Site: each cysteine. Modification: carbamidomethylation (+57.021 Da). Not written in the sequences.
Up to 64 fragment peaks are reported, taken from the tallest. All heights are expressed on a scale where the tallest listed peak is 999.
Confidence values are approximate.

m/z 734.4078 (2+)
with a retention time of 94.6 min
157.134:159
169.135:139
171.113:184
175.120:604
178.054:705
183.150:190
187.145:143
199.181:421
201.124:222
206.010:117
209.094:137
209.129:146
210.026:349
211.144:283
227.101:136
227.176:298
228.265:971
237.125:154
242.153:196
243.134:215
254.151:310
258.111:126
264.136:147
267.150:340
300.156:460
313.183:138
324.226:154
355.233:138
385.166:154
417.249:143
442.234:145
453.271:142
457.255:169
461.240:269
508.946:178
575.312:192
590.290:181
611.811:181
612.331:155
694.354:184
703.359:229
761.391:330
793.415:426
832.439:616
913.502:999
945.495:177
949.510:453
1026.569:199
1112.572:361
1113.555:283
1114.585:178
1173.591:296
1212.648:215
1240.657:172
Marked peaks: b4+ at 313.183 | b5+ at 442.234 | y8++ at 457.255 | y4+ at 461.240 | y5+ at 590.290 | y6+ at 703.359 | y8+ at 913.502 | y9+ at 1026.569 | y11+ at 1212.648
Best candidate: AALGELPLLEAENK
Estimated probability: 99%
Next best: none
Modified residues: none
Monoisotopic mass: 1466.7981 Da
Precursor mass error: +2.0 ppm
Intensity explained: 17%
Bond coverage: 7 of 13
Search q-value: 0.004
Source protein: Coatomer subunit beta (DBV15_05052, A0A4S2KQX4)
Residues: 481-494

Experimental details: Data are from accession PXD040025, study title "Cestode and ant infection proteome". The analysed material came from Temnothorax nylanderi. Peptides were generated by digestion with trypsin. Instrument and fragmentation method: Q Exactive HF, HCD.